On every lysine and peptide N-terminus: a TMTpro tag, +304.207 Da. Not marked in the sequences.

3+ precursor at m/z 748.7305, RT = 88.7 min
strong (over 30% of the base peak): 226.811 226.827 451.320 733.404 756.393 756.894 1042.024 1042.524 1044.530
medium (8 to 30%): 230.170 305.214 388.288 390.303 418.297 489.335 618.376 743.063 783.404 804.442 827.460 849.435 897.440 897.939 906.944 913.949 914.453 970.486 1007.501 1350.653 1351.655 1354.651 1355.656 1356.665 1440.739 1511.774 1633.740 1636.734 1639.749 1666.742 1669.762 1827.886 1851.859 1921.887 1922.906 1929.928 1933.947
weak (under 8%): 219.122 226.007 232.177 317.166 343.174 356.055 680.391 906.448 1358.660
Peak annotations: 451.320 y1 +K, 849.435 y4 +FND(na), 1440.739 y9, 1511.774 y10 +A, 756.393 y10^2, 913.949 y13^2 +AED, 418.297 b1 +I, 489.335 b2 +A, 618.376 b3 +E, 733.404 b4 +D, 804.442 b5 +A, 343.174 y3-NH3^2, 390.303 a1, 743.063 p-NH3^3, 305.214 whole tag, 756.894 y10^2 13C, 914.453 y13^2 13C
Rank 1: IAEDAPYAFLFNDK, carrying a sodium ion in place of a proton (+21.982 Da) at an undetermined site 90%
Species: Bdellovibrio bacteriovorus

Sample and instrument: Proteins were subjected to digestion with trypsin. MS instrument: Orbitrap Fusion Lumos.